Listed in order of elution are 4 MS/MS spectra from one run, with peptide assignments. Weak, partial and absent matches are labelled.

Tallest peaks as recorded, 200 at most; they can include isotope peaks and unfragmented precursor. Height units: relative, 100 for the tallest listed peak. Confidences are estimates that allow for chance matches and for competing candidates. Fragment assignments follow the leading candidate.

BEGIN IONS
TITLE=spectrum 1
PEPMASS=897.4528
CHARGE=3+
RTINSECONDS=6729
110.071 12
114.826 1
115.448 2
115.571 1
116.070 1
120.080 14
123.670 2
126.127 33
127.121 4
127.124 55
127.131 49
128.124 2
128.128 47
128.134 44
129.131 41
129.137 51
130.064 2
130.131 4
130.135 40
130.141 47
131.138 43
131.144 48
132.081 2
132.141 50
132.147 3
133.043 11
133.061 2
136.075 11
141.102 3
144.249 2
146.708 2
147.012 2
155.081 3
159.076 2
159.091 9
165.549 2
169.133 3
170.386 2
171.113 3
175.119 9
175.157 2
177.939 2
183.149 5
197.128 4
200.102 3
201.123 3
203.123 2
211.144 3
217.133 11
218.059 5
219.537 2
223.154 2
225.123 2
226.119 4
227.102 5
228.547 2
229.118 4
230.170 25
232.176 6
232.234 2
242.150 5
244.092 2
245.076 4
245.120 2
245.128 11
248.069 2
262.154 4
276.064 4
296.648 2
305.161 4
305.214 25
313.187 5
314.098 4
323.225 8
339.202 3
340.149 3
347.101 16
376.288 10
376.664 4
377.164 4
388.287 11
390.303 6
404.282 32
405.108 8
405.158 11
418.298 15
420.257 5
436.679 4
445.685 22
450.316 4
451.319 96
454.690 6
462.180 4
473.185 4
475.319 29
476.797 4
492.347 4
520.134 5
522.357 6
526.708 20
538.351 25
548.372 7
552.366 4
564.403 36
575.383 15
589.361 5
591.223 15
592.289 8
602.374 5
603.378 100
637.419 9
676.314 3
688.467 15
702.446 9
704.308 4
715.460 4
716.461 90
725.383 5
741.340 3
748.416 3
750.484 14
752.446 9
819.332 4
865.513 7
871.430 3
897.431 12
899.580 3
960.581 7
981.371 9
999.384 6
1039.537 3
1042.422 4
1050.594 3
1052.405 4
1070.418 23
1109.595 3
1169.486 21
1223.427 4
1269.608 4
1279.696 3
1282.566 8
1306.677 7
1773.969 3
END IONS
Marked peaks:
m/z 126.127: reporter ion
m/z 127.121: reporter ion
m/z 127.124: reporter ion
m/z 127.131: reporter ion
m/z 128.124: reporter ion
m/z 128.128: reporter ion
m/z 128.134: reporter ion
m/z 129.131: reporter ion
m/z 129.137: reporter ion
m/z 130.131: reporter ion
m/z 130.135: reporter ion
m/z 130.141: reporter ion
m/z 131.138: reporter ion
m/z 131.144: reporter ion
m/z 132.141: reporter ion
m/z 132.147: reporter ion
m/z 133.043: Imm-C(cam)
m/z 305.214: intact tag
m/z 313.187: internal IQA
m/z 451.319: y(1)
m/z 473.185: internal EDLD
m/z 538.351: y(2)
m/z 592.289: b(3)
m/z 637.419: y(3)
m/z 752.446: y(4)
m/z 981.371: b(6)-H2O
m/z 999.384: b(6)
m/z 1042.422: a(7)
m/z 1052.405: b(7)-H2O
m/z 1070.418: b(7)
m/z 1109.595: y(7)
m/z 1169.486: b(8)
m/z 1279.696: y(9)
m/z 1282.566: b(9)
Peptide call: [+304.2071]-DGDC[+57.0215]C[+57.0215]SAVIQAVEDLDVSK[+304.2071] picked at isotope +1
Confidence in the match: firm, 99%
Cleavages seen: 11 of 18
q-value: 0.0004
Observed mass: 2689.337 Da (M+1 peak)

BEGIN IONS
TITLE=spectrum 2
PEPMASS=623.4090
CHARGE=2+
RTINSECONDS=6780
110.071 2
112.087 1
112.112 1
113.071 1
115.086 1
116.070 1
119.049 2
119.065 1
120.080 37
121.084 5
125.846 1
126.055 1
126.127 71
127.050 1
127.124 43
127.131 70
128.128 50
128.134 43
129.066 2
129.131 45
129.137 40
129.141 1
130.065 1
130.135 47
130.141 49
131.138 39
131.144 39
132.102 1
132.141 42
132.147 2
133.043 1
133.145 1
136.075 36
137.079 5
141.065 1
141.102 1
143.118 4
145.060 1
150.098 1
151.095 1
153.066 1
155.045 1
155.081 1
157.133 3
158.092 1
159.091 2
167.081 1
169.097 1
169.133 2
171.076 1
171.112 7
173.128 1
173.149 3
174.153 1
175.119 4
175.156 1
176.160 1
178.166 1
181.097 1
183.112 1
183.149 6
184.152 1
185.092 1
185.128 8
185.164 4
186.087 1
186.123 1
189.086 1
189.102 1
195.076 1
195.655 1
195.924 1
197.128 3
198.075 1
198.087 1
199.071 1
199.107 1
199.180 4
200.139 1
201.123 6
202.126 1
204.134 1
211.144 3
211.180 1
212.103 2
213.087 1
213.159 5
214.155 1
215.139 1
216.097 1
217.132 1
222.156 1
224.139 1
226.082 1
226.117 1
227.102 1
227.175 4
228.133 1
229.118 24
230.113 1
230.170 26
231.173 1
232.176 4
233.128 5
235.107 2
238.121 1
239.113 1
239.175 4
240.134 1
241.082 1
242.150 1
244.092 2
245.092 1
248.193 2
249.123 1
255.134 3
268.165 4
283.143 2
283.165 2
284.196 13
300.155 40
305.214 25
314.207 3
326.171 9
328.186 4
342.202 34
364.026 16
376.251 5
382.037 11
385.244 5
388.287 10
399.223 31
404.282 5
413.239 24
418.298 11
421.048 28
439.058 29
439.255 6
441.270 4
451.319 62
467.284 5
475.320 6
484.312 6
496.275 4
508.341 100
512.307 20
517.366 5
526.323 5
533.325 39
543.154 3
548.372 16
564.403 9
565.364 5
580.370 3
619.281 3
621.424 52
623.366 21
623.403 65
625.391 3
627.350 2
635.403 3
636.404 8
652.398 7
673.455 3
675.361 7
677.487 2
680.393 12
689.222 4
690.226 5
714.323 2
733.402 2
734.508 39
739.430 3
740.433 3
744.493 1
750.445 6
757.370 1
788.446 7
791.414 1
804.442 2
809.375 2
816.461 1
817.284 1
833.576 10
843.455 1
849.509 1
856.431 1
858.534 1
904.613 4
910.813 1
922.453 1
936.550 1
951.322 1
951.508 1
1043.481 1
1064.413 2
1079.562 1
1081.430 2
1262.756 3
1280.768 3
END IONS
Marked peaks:
m/z 126.127: reporter ion
m/z 127.124: reporter ion
m/z 127.131: reporter ion
m/z 128.128: reporter ion
m/z 128.134: reporter ion
m/z 129.131: reporter ion
m/z 129.137: reporter ion
m/z 129.141: reporter ion
m/z 130.135: reporter ion
m/z 130.141: reporter ion
m/z 131.138: reporter ion
m/z 131.144: reporter ion
m/z 132.141: reporter ion
m/z 132.147: reporter ion
m/z 133.145: reporter ion
m/z 201.123: a(2)
m/z 202.126: a(2) 13C
m/z 229.118: b(2)
m/z 284.196: internal LAV
m/z 300.155: internal DLA
m/z 305.214: intact tag
m/z 314.207: a(3)
m/z 342.202: b(3)
m/z 385.244: a(4)
m/z 399.223: internal DLAV
m/z 413.239: b(4)
m/z 451.319: y(1)
m/z 484.312: a(5)
m/z 508.341: y(2)
m/z 512.307: b(5)
m/z 621.424: y(3)
m/z 623.403: precursor^2+
m/z 625.391: b(6)
m/z 734.508: y(4)
m/z 833.576: y(5)
m/z 904.613: y(6)
Peptide call: IDLAVLLGK[+304.2071]
Confidence in the match: firm, 99%
Cleavages seen: 7 of 8
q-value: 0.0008
Observed mass: 1244.803 Da

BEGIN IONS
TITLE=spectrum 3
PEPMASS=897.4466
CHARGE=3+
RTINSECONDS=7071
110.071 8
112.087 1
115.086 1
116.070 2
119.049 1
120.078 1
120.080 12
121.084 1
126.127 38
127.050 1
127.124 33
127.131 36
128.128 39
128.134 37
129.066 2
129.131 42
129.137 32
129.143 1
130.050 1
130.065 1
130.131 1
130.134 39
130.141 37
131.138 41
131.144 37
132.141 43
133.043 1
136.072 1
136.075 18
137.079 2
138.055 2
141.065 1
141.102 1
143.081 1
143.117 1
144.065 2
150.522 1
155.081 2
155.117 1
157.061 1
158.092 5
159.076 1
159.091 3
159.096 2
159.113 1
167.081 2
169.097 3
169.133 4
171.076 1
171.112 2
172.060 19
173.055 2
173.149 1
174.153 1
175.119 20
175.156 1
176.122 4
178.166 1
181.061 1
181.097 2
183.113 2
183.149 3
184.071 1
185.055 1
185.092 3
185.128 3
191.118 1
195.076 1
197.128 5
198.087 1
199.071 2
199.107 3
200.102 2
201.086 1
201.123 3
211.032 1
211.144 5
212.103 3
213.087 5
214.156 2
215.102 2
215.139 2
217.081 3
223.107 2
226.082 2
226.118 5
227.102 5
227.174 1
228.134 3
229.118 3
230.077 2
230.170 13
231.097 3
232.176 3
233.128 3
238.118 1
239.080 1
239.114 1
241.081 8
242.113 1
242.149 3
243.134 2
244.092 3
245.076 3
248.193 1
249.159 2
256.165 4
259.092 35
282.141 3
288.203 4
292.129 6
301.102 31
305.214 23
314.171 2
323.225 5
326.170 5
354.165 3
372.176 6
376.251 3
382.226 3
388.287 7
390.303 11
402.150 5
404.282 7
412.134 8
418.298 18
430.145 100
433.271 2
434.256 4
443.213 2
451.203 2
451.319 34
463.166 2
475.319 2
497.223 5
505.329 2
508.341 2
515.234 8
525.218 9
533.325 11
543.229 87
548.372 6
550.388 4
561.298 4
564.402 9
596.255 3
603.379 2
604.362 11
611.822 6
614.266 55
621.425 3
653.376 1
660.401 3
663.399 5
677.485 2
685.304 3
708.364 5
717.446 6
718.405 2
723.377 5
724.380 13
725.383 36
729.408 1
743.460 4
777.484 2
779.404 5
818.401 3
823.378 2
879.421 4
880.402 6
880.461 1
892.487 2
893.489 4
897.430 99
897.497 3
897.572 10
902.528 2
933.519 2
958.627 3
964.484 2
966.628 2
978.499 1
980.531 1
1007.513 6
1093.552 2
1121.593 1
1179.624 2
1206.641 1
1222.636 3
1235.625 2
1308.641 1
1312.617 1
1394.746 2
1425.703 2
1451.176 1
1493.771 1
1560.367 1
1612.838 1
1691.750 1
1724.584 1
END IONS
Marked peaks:
m/z 112.087: Imm-R-NH3
m/z 120.080: Imm-F
m/z 121.084: Imm-F 13C
m/z 126.127: reporter ion
m/z 127.124: reporter ion
m/z 127.131: reporter ion
m/z 128.128: reporter ion
m/z 128.134: reporter ion
m/z 129.131: reporter ion
m/z 129.137: reporter ion
m/z 129.143: reporter ion
m/z 130.131: reporter ion
m/z 130.134: reporter ion
m/z 130.141: reporter ion
m/z 131.138: reporter ion
m/z 131.144: reporter ion
m/z 132.141: reporter ion
m/z 158.092: y(1)-NH3
m/z 175.119: y(1)
m/z 176.122: y(1) 13C
m/z 305.214: intact tag
m/z 390.303: a(1)
m/z 418.298: b(1)
m/z 505.329: a(2)
m/z 533.325: b(2)
m/z 561.298: y(5)
m/z 604.362: b(3)
m/z 708.364: y(6)
m/z 717.446: b(4)
m/z 779.404: y(7)
m/z 892.487: y(8)
m/z 893.489: y(8) 13C
m/z 933.519: b(6)
m/z 1007.513: y(9)
Peptide call: [+304.2071]-LDAITDEENDM[+15.9949]LDLAFGLTDR picked at isotope +3
Confidence in the match: fair, 75%
Observed mass: 2689.318 Da (M+3 peak)

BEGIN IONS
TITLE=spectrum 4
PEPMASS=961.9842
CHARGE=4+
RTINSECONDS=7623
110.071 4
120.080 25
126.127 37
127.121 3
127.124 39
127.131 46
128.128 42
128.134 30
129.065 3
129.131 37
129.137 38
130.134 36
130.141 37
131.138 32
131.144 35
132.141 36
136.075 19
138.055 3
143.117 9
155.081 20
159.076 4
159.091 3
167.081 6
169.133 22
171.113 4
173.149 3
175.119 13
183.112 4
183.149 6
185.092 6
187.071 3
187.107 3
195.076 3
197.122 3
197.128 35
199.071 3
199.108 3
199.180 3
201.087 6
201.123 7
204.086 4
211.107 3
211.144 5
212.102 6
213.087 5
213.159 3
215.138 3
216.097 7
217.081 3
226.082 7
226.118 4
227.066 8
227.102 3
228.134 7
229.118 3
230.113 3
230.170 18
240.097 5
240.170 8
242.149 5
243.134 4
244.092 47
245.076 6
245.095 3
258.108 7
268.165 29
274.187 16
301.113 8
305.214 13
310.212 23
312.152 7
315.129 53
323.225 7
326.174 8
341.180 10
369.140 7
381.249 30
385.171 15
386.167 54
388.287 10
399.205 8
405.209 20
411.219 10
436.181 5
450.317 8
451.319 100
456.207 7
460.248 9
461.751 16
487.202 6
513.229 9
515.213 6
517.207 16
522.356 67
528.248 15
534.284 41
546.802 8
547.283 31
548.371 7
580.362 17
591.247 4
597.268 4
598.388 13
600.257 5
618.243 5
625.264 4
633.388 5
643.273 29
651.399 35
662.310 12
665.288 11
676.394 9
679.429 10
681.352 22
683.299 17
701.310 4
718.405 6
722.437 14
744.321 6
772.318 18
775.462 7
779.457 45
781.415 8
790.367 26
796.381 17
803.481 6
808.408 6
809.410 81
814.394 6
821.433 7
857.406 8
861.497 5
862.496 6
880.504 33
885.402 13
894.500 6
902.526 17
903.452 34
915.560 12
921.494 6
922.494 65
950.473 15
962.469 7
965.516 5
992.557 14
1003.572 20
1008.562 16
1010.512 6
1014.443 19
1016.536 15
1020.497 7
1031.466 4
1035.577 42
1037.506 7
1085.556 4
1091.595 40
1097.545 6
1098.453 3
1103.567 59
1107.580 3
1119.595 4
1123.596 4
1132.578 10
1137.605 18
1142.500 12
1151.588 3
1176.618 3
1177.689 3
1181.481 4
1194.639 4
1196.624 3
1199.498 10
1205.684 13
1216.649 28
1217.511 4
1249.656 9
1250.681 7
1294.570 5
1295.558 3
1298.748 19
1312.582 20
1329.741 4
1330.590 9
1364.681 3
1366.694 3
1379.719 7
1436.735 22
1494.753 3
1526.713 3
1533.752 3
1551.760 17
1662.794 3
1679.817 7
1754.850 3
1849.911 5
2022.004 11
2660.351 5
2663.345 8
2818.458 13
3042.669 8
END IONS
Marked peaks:
m/z 126.127: reporter ion
m/z 127.121: reporter ion
m/z 127.124: reporter ion
m/z 127.131: reporter ion
m/z 128.128: reporter ion
m/z 128.134: reporter ion
m/z 129.131: reporter ion
m/z 129.137: reporter ion
m/z 130.134: reporter ion
m/z 130.141: reporter ion
m/z 131.138: reporter ion
m/z 131.144: reporter ion
m/z 132.141: reporter ion
m/z 212.102: internal TGA-H2O
m/z 216.097: a(2)
m/z 226.082: b(2)-H2O
m/z 227.066: b(2)-NH3
m/z 230.113: internal TGA
m/z 244.092: b(2)
m/z 245.095: b(2) 13C
m/z 258.108: internal ADA
m/z 268.165: internal IPG
m/z 305.214: intact tag
m/z 310.212: internal LPV
m/z 315.129: b(3)
m/z 369.140: b(4)-NH3
m/z 381.249: internal PVIA
m/z 385.171: internal PTAD
m/z 386.167: b(4)
m/z 399.205: internal PGIM
m/z 451.319: y(1)
m/z 456.207: internal PTADA
m/z 487.202: internal EDEL
m/z 513.229: internal PTADAG
m/z 517.207: b(5)
m/z 522.356: y(2)
m/z 528.248: internal PGIME
m/z 633.388: y(3)-H2O
m/z 643.273: internal PGIMED
m/z 651.399: y(3)
m/z 722.437: y(4)
m/z 779.457: y(5)
m/z 862.496: y(6)-H2O
m/z 880.504: y(6)
m/z 1008.562: y(7)
m/z 1098.453: b(12)-H2O
m/z 1103.567: y(18)^2+
m/z 1119.595: y(8)-H2O
m/z 1137.605: y(8)
m/z 1151.588: y(19)-NH3^2+
m/z 1199.498: b(13)-H2O
m/z 1217.511: b(13)
m/z 1249.656: y(21)-NH3^2+
m/z 1250.681: y(9)
m/z 1312.582: b(14)-H2O
m/z 1330.590: b(14)
m/z 1379.719: y(10)
m/z 1494.753: y(11)
m/z 1526.713: b(16)
m/z 1754.850: y(13)
m/z 1849.911: y(14)-H2O
m/z 2022.004: y(16)
Peptide call: NEAAMPTADAGSTLPVIAIPGIMEDELEQTGAEAK[+304.2071]
Confidence in the match: firm, 99%
Cleavages seen: 21 of 34
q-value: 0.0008
Observed mass: 3843.908 Da

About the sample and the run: This one is from Mus musculus. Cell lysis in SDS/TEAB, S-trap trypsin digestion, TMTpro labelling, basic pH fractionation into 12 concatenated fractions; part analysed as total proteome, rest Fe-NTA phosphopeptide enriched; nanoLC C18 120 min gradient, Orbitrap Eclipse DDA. Sample details: material: chondrocytes; extract: total protein (unenriched); fraction: 04. Protease used: trypsin.